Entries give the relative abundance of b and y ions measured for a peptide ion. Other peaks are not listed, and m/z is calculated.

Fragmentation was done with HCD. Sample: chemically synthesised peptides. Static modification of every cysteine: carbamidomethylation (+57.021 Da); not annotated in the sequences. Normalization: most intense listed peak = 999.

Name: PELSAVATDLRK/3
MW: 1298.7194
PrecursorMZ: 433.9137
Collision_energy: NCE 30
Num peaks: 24
147.11 150 y1
208.65 90 y3^2
227.10 569 b2
266.17 30 y4^2
303.21 30 y2
316.69 260 y5^2
340.19 390 b3
352.21 260 y6^2
401.74 30 y7^2
416.30 879 y3
427.22 130 b4
437.26 30 y8^2
480.78 120 y9^2
498.26 689 b5
531.32 529 y4
537.32 110 y10^2
597.32 310 b6
601.84 80 y11^2
632.37 859 y5
668.36 40 b7
703.41 999 y6
802.48 160 y7
873.52 70 y8
960.55 130 y9

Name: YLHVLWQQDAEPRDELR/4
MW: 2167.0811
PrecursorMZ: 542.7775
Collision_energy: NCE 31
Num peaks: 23
175.12 110 y1
277.15 20 b2
288.20 130 y2
393.22 679 y6^2
406.73 170 b6^2
414.21 290 b3
417.25 80 y3
457.74 60 y7^2
470.76 80 b7^2
493.26 659 y8^2
513.28 310 b4
532.27 20 y4
534.78 10 b8^2
550.77 759 y9^2
614.80 999 y10^2
626.37 430 b5
631.32 20 y15^3
678.83 280 y11^2
771.87 20 y12^2
785.43 60 y6
812.45 180 b6
828.41 20 y13^2
940.50 50 b7

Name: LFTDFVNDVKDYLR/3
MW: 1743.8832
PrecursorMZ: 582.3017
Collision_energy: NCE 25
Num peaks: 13
261.16 140 b2
362.21 20 b3
397.23 40 y6^2
451.27 20 y3
511.77 20 y8^2
561.30 40 y9^2
566.29 20 y4
634.84 100 y10^2
692.35 130 y11^2
694.39 20 y5
742.87 999 y12^2
816.41 170 y13^2
1022.53 20 y8

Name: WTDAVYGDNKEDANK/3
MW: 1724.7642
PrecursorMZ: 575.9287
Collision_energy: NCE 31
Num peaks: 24
147.11 180 y1
261.16 140 y2
332.19 260 y3
352.68 10 y6^2
403.16 60 b3
409.70 220 y7^2
447.22 150 y4
467.22 50 y8^2
474.20 40 b4
495.73 260 y9^2
573.27 20 b5
576.26 270 y5
577.26 999 y10^2
626.79 300 y11^2
662.31 370 y12^2
704.36 80 y6
719.83 579 y13^2
770.35 599 y14^2
790.34 110 b14^2
818.40 140 y7
933.43 80 y8
990.45 519 y9
1153.51 480 y10
1252.58 40 y11

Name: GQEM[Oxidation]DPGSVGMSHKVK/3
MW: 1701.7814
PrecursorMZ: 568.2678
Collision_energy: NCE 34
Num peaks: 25
147.11 260 y1
186.09 390 b2
246.18 100 y2
299.69 30 y5^2
315.13 90 b3
374.28 70 y3
393.72 90 y7^2
443.25 60 y8^2
486.77 50 y9^2
511.34 70 y4
515.28 70 y10^2
563.81 999 y11^2
577.19 40 b5
598.37 170 y5
621.32 170 y12^2
694.84 80 y13^2
729.41 110 y6
759.36 120 y14^2
786.43 579 y7
818.30 40 b8
885.50 100 y8
972.53 70 y9
1029.55 80 y10
1126.60 210 y11
1241.63 50 y12

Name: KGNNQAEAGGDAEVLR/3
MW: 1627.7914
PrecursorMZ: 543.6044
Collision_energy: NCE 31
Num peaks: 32
175.12 190 y1
271.64 240 b5^2
288.20 180 y2
294.18 80 y5^2
300.17 30 b3
307.16 170 b6^2
351.69 10 y6^2
371.68 130 b7^2
380.20 10 y7^2
387.27 470 y3
407.20 50 b8^2
408.71 30 y8^2
414.21 60 b4
435.71 40 b9^2
444.23 40 y9^2
464.22 10 b10^2
516.31 649 y4
521.73 60 b11^2
542.27 270 b5
587.35 689 y5
613.31 500 b6
702.38 340 y6
742.35 719 b7
759.40 460 y7
813.38 240 b8
816.42 999 y8
870.41 100 b9
887.46 579 y9
927.43 40 b10
1016.50 150 y10
1042.45 120 b11
1113.49 10 b12

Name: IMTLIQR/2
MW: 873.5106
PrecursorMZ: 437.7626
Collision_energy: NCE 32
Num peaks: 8
175.12 100 y1
245.13 90 b2
303.18 60 y2
346.18 40 b3
416.26 160 y3
529.35 160 y4
630.39 999 y5
761.43 380 y6

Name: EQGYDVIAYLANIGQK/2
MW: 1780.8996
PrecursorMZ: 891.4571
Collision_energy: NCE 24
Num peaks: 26
147.11 40 y1
258.11 150 b2
275.17 30 y2
315.13 70 b3
332.19 240 y3
445.28 80 y4
478.19 60 b4
559.32 210 y5
593.22 70 b5
630.36 370 y6
692.29 190 b6
743.44 390 y7
805.37 140 b7
826.94 20 y15^2
876.41 100 b8
906.50 529 y8
977.54 999 y9
1039.47 60 b9
1090.63 699 y10
1152.56 30 b10
1189.69 160 y11
1223.59 20 b11
1304.72 240 y12
1450.72 30 b13
1467.78 40 y13
1524.81 170 y14

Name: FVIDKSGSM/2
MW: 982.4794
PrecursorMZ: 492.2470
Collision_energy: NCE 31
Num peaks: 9
150.06 50 y1
237.09 20 y2
247.14 350 b2
369.18 30 y7^2
381.14 10 y4
509.24 120 y5
624.27 310 y6
737.35 999 y7
836.42 80 y8

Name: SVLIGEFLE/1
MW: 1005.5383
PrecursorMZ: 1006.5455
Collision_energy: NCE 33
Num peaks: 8
148.06 30 y1
187.11 420 b2
300.19 999 b3
408.21 50 y3
470.30 70 b5
599.34 140 b6
707.36 90 y6
746.41 70 b7

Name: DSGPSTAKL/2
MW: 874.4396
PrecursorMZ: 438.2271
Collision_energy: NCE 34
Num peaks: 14
132.10 639 y1
203.07 300 b2
260.09 20 b3
260.20 500 y2
308.69 999 y6^2
331.23 250 y3
337.20 120 y7^2
357.14 20 b4
380.71 10 y8^2
432.28 270 y4
519.31 629 y5
616.37 460 y6
673.39 589 y7
760.42 50 y8

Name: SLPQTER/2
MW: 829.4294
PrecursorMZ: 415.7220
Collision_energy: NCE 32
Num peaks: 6
175.12 230 y1
201.12 150 b2
315.66 999 y5^2
405.21 290 y3
533.27 330 y4
630.32 999 y5

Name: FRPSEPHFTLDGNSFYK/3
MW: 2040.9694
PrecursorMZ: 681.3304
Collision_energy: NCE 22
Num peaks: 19
147.11 40 y1
310.18 40 y2
426.21 360 b7^2
499.75 240 b8^2
550.27 160 b9^2
606.81 80 b10^2
617.30 679 b5
664.33 160 b11^2
664.82 160 y11^2
713.34 999 y12^2
714.36 360 b6
715.34 120 y6
830.37 120 y7
851.42 40 b7
866.91 40 b15^2
869.91 40 y15^2
943.45 120 y8
1044.50 200 y9
1191.57 160 y10